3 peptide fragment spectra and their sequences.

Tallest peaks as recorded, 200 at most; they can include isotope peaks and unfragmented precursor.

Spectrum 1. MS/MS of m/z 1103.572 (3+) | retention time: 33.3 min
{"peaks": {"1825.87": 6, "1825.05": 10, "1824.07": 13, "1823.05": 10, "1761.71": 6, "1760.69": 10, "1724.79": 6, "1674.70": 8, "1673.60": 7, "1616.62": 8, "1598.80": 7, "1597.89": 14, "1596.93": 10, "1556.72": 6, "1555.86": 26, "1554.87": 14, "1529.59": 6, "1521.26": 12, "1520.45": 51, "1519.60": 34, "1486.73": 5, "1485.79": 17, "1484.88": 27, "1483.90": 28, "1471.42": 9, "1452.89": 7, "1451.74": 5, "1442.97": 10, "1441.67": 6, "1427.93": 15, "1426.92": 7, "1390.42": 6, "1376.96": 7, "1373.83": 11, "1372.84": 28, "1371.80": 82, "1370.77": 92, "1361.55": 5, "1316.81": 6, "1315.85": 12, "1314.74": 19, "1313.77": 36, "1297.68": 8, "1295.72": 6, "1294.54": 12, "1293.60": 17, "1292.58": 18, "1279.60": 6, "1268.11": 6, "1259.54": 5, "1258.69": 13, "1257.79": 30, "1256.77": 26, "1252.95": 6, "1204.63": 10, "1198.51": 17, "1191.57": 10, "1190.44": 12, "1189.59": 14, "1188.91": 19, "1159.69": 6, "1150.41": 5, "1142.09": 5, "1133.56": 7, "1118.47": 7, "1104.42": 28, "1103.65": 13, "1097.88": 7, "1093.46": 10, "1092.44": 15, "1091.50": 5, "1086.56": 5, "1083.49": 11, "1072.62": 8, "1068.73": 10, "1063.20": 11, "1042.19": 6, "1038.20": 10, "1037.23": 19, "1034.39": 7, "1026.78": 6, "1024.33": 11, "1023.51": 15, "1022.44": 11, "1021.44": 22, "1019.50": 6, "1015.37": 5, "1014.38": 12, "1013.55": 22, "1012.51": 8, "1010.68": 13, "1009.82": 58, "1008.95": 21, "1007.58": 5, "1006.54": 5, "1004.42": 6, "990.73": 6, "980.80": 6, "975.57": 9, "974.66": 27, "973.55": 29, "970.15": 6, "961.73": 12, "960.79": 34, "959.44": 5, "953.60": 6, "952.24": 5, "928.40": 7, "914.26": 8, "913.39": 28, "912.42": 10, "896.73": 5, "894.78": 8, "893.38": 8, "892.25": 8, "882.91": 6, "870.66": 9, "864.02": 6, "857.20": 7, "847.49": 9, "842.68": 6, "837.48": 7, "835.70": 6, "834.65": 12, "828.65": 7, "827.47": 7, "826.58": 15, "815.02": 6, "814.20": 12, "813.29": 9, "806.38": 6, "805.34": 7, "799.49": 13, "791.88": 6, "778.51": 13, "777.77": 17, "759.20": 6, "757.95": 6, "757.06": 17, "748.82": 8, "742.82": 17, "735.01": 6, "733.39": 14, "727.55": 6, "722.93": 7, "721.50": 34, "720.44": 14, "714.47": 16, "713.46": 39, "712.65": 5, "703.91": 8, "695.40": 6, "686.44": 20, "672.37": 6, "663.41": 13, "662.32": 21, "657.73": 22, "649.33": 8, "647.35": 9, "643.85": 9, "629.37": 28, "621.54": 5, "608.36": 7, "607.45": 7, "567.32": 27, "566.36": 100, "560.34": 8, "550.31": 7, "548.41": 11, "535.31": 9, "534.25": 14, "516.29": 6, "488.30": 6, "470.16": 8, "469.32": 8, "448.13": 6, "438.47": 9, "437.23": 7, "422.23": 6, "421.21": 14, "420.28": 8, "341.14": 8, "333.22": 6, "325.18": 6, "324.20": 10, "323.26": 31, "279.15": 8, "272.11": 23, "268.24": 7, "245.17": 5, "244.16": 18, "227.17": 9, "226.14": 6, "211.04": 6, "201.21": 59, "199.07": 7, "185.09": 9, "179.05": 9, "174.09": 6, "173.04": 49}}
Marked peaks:
* 244.16 = y2 +PK
* 469.32 = y4 +PK
* 566.36 = y5 +P
* 713.46 = y6 +F
* 826.58 = y7 +I
* 973.55 = y8 +F
* 1072.62 = y9 +V
* 1159.69 = y10 +S
* 1256.77 = y11 +P
* 1313.77 = y12 +G
* 1370.77 = y13 +G
* 1483.90 = y14 +L
* 1596.93 = y15 +L
* 1823.05 = y17 +PE
* 960.79 = y18^2 +P
* 1188.91 = y22^2
* 1519.60 = y28^2
* 1554.87 = y29^2 +A
* 201.21 = b2 +TV
* 272.11 = b3 +A
* 805.34 = b8
* 1292.58 = b12
* 913.39 = b17^2
* 970.15 = b18^2 +L
* 227.17 = y2-NH3
* 548.41 = y5-H2O
* 1012.51 = b10-H2O
* 173.04 = a2
* 567.32 = y5 iso1
* 714.47 = y6 iso1
* 827.47 = y7 iso1
* 1293.60 = b12 iso1
* 1314.74 = y12 iso1
* 1371.80 = y13 iso1
* 1484.88 = y14 iso1
* 1824.07 = y17 iso1
Proposed sequence: TVAPSTC[Carboxymethyl]SKPTC[Carboxymethyl]PPPELLGGPSVFIFPPKPK
Confidence: 99%
Alternatives: none close
Molecular formula: C152H238N34O44S2
Neutral mass: 3307.694 Da

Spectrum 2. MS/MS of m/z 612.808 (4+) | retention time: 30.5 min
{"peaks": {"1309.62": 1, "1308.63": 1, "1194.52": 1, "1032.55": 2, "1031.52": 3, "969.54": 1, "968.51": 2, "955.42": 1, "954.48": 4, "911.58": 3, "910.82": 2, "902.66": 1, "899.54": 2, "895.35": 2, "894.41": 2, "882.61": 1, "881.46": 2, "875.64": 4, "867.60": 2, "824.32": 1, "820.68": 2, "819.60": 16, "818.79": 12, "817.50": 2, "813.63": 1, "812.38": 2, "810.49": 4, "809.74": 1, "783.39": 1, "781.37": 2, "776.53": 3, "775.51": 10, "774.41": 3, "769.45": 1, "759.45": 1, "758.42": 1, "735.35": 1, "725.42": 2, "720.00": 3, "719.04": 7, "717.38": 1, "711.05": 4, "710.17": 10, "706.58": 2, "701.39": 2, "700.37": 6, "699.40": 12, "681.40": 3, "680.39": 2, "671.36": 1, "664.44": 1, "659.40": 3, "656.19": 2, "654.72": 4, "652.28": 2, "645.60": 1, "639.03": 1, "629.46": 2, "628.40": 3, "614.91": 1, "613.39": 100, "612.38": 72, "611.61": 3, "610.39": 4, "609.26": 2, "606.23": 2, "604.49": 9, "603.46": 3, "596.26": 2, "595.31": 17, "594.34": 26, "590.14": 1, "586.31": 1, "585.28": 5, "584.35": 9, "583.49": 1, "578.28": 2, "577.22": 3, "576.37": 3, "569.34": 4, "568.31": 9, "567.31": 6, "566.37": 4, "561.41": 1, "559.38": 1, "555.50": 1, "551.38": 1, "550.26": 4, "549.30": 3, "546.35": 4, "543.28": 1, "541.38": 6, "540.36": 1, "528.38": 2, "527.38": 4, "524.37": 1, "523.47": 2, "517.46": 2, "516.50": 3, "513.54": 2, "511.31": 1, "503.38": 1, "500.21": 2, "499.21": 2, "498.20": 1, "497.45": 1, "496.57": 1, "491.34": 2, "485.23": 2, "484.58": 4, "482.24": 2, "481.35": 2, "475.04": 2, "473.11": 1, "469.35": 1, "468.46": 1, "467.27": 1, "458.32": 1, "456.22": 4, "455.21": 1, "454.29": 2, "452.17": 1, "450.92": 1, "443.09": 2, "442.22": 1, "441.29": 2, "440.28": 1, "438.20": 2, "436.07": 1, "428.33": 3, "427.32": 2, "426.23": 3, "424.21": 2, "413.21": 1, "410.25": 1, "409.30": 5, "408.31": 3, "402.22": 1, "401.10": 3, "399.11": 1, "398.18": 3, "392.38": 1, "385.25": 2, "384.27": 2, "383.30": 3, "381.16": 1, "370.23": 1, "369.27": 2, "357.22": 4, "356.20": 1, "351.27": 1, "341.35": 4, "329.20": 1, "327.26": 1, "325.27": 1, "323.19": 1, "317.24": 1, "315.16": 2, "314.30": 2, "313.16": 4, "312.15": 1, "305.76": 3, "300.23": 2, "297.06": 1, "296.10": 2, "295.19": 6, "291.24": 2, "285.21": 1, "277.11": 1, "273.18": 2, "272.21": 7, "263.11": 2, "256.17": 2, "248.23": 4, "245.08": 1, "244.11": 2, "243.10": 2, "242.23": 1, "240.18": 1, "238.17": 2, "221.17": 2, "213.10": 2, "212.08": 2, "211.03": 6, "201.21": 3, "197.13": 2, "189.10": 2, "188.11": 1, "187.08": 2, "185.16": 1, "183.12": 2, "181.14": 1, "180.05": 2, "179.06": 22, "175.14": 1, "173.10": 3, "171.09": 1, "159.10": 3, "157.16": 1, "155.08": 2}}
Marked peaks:
* 248.23 = y2 +TK
* 491.34 = y4 +NE
* 652.28 = y5 +C[Carboxymethyl]
* 781.37 = y6 +E
* 894.41 = y7 +L
* 1031.52 = y8 +H
* 1194.52 = y9 +Y
* 1308.63 = y10 +N
* 654.72 = y10^2
* 719.04 = y11^2 +Q
* 775.51 = y12^2 +I
* 818.79 = y13^2 +S
* 875.64 = y14^2 +L
* 584.35 = y14^3
* 954.48 = y16^2 +SA
* 244.11 = b2 +KD
* 428.33 = b4 +AL
* 541.38 = b5 +L
* 628.40 = b6 +S
* 699.40 = b7 +A
* 812.38 = b8 +L
* 899.54 = b9 +S
* 610.39 = b6-H2O
* 681.40 = b7-H2O
* 881.46 = b9-H2O
* 629.46 = b6 iso1
* 700.37 = b7 iso1
* 882.61 = b9-H2O iso1
* 1032.55 = y8 iso1
* 1309.62 = y10 iso1
Proposed sequence: KDALLSALSIQNYHLEC[Carboxymethyl]NETK
Confidence: 99%
Alternatives: none close
Molecular formula: C105H170N28O37S
Protein: Spectrin beta chain, non-erythrocytic 1 (Sptbn1, Q62261)
Neutral mass: 2447.203 Da

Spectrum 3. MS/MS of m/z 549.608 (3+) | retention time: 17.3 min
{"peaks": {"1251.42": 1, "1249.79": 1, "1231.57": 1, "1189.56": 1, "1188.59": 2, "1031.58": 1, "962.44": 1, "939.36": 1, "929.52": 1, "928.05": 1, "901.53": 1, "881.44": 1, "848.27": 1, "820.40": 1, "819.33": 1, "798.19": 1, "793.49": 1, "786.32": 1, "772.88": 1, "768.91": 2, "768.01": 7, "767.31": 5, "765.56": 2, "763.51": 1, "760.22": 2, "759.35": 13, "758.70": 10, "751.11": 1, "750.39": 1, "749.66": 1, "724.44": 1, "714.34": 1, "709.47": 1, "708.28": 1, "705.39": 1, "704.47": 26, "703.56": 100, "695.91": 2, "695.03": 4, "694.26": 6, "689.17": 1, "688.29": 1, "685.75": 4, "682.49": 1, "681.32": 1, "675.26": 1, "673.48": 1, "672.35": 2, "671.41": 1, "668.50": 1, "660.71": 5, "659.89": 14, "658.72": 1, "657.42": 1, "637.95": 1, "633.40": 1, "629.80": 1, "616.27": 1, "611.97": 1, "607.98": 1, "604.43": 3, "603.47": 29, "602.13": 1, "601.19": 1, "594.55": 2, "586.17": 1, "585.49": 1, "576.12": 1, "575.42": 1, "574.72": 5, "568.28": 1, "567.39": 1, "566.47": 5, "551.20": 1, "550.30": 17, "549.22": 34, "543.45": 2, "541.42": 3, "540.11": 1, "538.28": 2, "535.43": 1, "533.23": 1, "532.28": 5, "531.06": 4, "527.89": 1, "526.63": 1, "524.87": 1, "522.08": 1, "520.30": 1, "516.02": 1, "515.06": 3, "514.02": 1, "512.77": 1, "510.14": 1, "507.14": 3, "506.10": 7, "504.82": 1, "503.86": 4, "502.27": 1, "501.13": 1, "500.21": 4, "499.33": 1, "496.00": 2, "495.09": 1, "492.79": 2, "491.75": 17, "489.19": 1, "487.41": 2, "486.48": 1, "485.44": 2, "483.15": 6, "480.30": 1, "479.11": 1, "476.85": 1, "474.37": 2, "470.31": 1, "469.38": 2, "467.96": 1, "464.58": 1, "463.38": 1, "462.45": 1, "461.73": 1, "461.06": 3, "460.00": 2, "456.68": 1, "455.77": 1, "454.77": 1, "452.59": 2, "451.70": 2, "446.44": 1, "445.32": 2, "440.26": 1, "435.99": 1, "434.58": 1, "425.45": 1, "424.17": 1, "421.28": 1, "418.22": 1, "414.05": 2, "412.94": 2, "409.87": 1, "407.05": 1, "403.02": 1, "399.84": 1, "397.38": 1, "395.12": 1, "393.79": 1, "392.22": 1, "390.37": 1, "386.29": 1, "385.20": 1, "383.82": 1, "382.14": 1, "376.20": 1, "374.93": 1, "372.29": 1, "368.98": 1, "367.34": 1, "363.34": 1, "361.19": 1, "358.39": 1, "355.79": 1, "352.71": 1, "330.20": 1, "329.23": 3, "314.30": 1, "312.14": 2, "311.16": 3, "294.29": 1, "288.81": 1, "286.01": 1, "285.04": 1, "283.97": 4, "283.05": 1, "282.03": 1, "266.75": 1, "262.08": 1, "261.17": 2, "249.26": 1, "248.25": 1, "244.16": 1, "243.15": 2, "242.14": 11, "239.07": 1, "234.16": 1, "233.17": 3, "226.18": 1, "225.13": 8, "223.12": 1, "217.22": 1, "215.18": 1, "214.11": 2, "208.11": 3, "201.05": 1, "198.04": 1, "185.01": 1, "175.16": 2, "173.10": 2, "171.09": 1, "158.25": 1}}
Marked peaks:
* 445.32 = y3 +NRR
* 460.00 = y7^2
* 603.47 = y10^2 +GTE
* 659.89 = y11^2 +I
* 242.14 = b2 +LQ
* 329.23 = b3 +S
* 758.70 = y13-H2O^2
* 759.35 = y13-NH3^2
* 225.13 = b2-NH3
* 703.56 = y5 or y12^2
* 446.44 = y3 iso1
Proposed sequence: LQSIGTENTEENRR
Confidence: 95%
Alternatives: none close
Molecular formula: C65H111N23O27
Neutral mass: 1645.802 Da

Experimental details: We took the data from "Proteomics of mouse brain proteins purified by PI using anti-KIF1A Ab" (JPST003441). The sample analysed here came from Mus musculus. The study aims to identify proteins that interact with the motor protein KIF1A in mouse brain. Brain proteins were immunoprecipitated with an anti-KIF1A antibody on Protein G and the eluate analysed by LC-MS/MS; only one run is deposited and there is no control pull-down. Experimental condition: material: brain; treatment: pull-down with anti-KIF1A antibody. The proteins had been digested by trypsin. Fragmentation was carried out by HCD, with Orbitrap Fusion Lumos as the instrument. The fragment scans are low resolution (about ±0.5 m/z).